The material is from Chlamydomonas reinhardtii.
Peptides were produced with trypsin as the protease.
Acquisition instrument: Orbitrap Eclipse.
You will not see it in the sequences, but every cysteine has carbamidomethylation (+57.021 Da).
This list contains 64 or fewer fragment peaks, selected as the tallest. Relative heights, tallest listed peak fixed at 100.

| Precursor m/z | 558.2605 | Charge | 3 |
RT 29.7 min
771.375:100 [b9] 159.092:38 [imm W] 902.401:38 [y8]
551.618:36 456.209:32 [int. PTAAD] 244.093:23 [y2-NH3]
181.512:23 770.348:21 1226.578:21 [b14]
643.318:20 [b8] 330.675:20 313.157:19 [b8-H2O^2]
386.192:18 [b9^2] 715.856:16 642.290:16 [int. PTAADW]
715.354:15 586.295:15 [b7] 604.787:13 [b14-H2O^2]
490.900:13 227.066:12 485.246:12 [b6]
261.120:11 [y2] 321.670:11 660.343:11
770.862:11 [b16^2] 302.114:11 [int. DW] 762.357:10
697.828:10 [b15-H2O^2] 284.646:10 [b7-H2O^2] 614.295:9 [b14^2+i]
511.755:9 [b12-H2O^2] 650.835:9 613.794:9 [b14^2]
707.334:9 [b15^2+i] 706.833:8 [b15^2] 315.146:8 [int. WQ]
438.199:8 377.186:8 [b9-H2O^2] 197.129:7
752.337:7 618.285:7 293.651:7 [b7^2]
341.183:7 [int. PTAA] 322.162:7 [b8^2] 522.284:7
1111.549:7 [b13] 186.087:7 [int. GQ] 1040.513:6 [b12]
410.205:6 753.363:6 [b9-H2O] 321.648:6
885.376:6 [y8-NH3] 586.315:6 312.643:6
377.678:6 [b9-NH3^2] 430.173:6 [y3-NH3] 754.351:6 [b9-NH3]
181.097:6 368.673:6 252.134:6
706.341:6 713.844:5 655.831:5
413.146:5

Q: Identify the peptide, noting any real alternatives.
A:
  KAGGGNTGQPTAADWQN: confident, 99%

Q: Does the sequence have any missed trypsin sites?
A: No cut occurred after K1, so the count is 1.